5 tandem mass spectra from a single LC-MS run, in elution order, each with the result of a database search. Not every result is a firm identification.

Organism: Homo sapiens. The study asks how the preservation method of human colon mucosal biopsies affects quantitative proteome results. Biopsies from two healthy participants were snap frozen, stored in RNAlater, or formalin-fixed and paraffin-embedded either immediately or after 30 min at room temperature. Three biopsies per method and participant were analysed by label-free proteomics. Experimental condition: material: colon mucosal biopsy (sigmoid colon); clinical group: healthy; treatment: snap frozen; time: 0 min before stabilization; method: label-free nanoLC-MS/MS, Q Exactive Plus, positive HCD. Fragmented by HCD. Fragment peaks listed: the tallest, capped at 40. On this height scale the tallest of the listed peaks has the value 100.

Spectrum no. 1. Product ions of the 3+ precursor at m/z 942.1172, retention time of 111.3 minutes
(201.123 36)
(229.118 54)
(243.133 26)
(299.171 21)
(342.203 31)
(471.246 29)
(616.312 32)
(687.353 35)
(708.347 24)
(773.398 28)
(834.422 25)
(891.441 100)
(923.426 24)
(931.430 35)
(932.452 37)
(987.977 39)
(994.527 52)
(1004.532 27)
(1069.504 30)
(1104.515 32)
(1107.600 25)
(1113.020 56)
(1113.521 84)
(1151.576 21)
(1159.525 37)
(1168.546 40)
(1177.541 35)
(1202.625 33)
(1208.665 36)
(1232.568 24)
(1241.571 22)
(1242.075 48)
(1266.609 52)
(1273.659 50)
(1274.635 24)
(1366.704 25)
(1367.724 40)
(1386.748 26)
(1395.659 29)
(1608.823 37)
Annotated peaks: y5 616.31 | y6 687.35 | y7 834.42 | y8 891.44 | y9 1004.53 | y11 1266.61 | y12 1395.66 | y16++ 931.43 | y17++ 987.98 | y18++ 1069.50 | y19++ 1113.02 | y21++ 1241.57 | b2 229.12 | b3 342.20 | b4 471.25 | b19++ 1104.52 | y20-NH3++ 1168.55 | y21-H2O++ 1232.57 | a2 201.12 | internal IE 243.13 | y19++ M+1 1113.52 | y21++ M+1 1242.08
Plausible peptides:
1. IDIEQSYINTNHEDFIGFANAQQR at M+1 [90%]
Mods: none
Calculated mass: 2822.3260 Da
Explained intensity: 61%
Protein: Dynamin-2 (DNM2, P50570)

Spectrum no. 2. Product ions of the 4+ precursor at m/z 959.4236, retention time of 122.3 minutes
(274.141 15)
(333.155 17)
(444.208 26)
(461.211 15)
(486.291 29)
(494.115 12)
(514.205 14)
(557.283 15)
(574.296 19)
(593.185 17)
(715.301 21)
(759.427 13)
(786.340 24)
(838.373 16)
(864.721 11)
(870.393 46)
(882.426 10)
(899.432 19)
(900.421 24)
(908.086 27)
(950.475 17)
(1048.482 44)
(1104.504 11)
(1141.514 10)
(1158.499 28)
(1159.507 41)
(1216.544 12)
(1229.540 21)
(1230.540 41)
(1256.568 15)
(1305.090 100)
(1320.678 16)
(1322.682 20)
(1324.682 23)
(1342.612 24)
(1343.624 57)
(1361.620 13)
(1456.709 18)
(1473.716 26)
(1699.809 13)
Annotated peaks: y22++ 1256.57 | y23++ 1305.09 | y23+++ 870.39 | y24++ 1361.62 | y24+++ 908.09 | b22++ 1230.54 | internal SVS 274.14
Plausible peptides:
1. LC(cam)GC(cam)YSVSSVLPGC(cam)AEPWNHGKTFTC(cam)TAAYPESK [60%]

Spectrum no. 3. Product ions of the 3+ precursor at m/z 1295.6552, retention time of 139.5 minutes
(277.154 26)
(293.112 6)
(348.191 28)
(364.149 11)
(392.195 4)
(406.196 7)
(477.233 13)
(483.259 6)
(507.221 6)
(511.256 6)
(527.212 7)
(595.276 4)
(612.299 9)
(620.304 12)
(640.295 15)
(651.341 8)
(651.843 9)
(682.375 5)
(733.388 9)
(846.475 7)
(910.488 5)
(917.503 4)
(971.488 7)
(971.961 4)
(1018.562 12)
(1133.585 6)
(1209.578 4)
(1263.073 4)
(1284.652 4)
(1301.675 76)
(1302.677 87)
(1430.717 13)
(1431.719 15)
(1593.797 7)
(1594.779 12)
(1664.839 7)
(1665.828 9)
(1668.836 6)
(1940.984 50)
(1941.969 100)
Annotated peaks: y3 392.20 | y4 507.22 | y5 620.30 | y6 733.39 | y7 846.48 | y8 917.50 | y9 1018.56 | y10 1133.59 | y12 1301.68 | y12++ 651.34 | y13 1430.72 | y14 1593.80 | y17 1940.98 | y12-NH3 1284.65 | internal LYA 348.19 | internal AYE 364.15 | internal LYAY 511.26 | internal YAYE 527.21 | y12++ M+1 651.84 | y12 M+1 1302.68 | y13 M+1 1431.72
Plausible peptides:
1. (ac)-DPSLTVRADITGRYSNRLYAYEPADTALLLDNMK [90%]
Mods: acetylation on the N-terminus
Calculated mass: 3883.9415 Da
Explained intensity: 61%
Protein: Anterior gradient protein 2 homolog (AGR2, O95994)

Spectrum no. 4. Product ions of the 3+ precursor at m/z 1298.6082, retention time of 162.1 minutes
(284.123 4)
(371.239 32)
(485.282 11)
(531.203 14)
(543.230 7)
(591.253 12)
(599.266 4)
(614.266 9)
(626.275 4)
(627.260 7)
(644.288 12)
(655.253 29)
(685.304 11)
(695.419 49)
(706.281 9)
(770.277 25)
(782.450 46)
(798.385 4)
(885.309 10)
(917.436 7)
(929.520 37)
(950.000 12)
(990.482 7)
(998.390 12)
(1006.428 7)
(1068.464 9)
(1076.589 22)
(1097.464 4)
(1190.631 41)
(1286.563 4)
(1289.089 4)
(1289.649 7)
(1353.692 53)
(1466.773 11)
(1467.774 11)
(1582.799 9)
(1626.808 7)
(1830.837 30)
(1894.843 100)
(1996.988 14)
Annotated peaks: y3 371.24 | y4 485.28 | y6 695.42 | y7 782.45 | y8 929.52 | y9 1076.59 | y10 1190.63 | y11 1353.69 | y12 1466.77 | y17 1996.99 | y17-NH3++ 990.48 | y12 M+1 1467.77
Plausible peptides:
1. (carb)-QSTTGHC(cam)VHMRGLPYKATENDIYNFFSPLNPVR at M+1 [70%]
2. (carb)-QSTTGHC(cam)VHMRGLPYKATEN(deam)DIYNFFSPLNPVR [15%]
3. (carb)-Q(deam)STTGHC(cam)VHMRGLPYKATENDIYNFFSPLNPVR [5%]
Protein: Heterogeneous nuclear ribonucleoprotein F (HNRNPF, P52597)

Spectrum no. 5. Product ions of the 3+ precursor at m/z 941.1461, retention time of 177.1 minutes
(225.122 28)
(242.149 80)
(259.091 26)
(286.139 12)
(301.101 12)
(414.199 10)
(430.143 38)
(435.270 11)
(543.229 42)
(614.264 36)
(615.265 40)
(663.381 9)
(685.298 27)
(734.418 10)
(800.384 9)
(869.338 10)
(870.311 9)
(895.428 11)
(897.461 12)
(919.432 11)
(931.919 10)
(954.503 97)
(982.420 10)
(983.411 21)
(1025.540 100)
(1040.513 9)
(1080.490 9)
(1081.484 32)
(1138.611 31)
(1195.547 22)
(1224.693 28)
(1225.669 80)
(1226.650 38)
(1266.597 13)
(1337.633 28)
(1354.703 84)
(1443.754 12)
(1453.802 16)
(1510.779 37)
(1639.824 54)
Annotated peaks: y3 435.27 | y5 663.38 | y6 734.42 | y8 954.50 | y9 1025.54 | y10 1138.61 | y11 1225.67 | y12 1354.70 | y14 1510.78 | y15 1639.82 | internal IQ 242.15 | internal EGV 286.14 | internal QEGV 414.20
Plausible peptides:
1. IGLNDSGGARIQEGVESLAGYADIFLR [90%]
Mods: none
Calculated mass: 2820.4406 Da
Explained intensity: 52%
Protein: Propionyl-CoA carboxylase beta chain, mitochondrial (PCCB, P05166)